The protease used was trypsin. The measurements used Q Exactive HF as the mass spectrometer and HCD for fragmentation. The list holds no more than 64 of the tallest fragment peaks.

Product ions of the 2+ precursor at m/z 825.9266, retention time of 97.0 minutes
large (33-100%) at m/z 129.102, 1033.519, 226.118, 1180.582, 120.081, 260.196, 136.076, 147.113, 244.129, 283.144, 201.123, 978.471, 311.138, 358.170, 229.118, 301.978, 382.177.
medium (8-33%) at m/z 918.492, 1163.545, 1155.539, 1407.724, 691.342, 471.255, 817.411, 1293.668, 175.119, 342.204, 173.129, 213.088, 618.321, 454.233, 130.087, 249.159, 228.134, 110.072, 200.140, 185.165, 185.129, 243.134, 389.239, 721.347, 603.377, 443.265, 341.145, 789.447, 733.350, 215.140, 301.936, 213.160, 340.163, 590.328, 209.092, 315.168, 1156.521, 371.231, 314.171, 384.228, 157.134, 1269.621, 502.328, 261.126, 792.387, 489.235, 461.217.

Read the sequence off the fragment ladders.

With m/z 825.9266 and charge 2+, the precursor has a neutral mass of 1649.839 Da.

For the y series, read from the C-terminus and start from water plus a proton (19.018):
y1 147.113: +128.095 = K
y2 260.196: +113.083 = L/I
y3 389.239: +129.043 = E
y4 502.328: +113.089 = L/I
y5 603.377: +101.049 = T
y6 789.447: +186.070 = W
y7 918.492: +129.045 = E
y8 1033.519: +115.027 = tentatively D
y9 1180.582: +147.063 = F
y10 1293.668: +113.086 = L/I
y11 1407.724: +114.056 = N
From: last y ion; to: whole peptide (MH+); difference: 243.12 = perhaps D + K, or R + S (order unknown)

From the N-terminus, the b series, with one proton (1.007) as its origin:
b2 244.129: +243.122 = perhaps D + K, or R + S (order unknown)
b3 358.170: +114.041 = N
b4 471.255: +113.085 = L/I
b5 618.321: +147.066 = F
b6 733.350: +115.029 = tentatively D

The steps fix [gap 243.122]NLF[gap 115.029]EWTLELK, where a mass stands for residues that they leave open. Read L as L or I.

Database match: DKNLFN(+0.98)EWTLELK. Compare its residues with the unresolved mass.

243.122 Da is DK, whose residues add up to 243.122.
115.029 Da is N(+0.98), whose residues add up to 115.027.
Total: 1649.830 Da calculated, 1649.839 Da from the precursor.

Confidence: 99%
Peak assignments: 120.08 imm. F | 129.10 y1-H2O | 130.09 y1-NH3 | 147.11 y1 | 200.14 int NL-CO | 215.14 int TL | 226.12 b2-H2O | 228.13 int NL | 243.13 int LE | 244.13 b2 | 260.20 y2 | 340.16 b3-H2O | 341.15 b3-NH3 | 358.17 b3 | 371.23 y3-H2O | 389.24 y3 | 454.23 b4-NH3 | 471.26 b4 | 502.33 y4 | 590.33 a5 | 603.38 y5 | 618.32 b5 | 733.35 b6 | 789.45 y6 | 817.41 parent-NH3 2+ | 918.49 y7 | 1033.52 y8 | 1163.55 y9-NH3 | 1180.58 y9 | 1293.67 y10 | 1407.72 y11